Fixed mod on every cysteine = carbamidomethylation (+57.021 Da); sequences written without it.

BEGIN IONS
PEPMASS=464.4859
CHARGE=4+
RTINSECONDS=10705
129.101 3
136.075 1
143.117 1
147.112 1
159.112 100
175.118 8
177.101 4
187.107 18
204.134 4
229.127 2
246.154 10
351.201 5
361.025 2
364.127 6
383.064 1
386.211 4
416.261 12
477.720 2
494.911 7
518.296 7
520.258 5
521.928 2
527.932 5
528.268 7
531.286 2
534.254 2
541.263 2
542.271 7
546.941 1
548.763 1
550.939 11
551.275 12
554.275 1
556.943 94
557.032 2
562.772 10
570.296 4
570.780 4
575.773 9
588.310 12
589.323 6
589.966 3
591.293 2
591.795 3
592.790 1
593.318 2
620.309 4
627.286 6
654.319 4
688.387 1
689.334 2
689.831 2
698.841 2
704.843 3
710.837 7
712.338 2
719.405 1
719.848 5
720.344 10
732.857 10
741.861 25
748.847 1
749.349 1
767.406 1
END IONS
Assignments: none made
Plausible peptides: no confident match

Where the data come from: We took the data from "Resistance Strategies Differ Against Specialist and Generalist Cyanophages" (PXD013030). Sample details: organism: Synechococcus; treatment: cyanophage infection. Protein cleavage by trypsin. The fragmentation method was HCD, and the measurements were made on Q Exactive.